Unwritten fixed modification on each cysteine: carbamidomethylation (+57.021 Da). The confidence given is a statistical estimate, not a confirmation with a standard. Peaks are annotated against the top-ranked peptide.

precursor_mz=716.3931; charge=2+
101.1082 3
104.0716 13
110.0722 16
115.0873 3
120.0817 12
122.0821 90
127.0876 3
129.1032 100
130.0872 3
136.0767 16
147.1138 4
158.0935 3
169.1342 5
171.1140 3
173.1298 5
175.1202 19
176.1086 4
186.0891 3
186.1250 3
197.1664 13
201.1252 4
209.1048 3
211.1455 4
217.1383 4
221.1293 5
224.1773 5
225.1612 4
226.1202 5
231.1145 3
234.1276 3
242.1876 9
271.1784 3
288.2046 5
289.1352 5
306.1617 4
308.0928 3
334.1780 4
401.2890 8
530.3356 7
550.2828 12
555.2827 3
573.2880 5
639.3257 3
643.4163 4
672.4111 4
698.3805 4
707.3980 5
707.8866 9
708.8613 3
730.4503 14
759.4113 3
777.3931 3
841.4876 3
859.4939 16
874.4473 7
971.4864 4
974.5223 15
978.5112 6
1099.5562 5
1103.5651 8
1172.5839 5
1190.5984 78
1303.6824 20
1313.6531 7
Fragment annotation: 175.1202 -> y(1), 288.2046 -> y(2), 401.2890 -> y(3), 530.3356 -> y(4), 643.4163 -> y(5), 730.4503 -> y(6), 859.4939 -> y(7), 974.5223 -> y(8), 1103.5651 -> y(9), 1190.5984 -> y(10), 1303.6824 -> y(11), 242.1876 -> b(2), 573.2880 -> b(5), 158.0935 -> y(1)-NH3, 271.1784 -> y(2)-NH3, 841.4876 -> y(7)-H2O, 1172.5839 -> y(10)-H2O, 224.1773 -> b(2)-H2O, 225.1612 -> b(2)-NH3, 555.2827 -> b(5)-H2O, 101.1082 -> a(1)
Best match: KISEDESIEILR - firm
Modified residues: none | Molecular formula: C61H106N16O23 | Error: +7.0 ppm | Matched intensity: 36% | Cleavages seen: 11 of 11 | Protein match: Putative vitellogenin-1 (A0A4D5RGV6) | Position in protein: 438-449 | Protein's organism: Ixodes scapularis | Order not fixed by the main ion series: none

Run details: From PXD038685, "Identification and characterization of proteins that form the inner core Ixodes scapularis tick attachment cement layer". Species listed for the study: Ixodes scapularis and Oryctolagus cuniculus. The sample: extract: urea protein extract, trypsin digest. enzyme=trypsin. Which instrument? Q Exactive HF.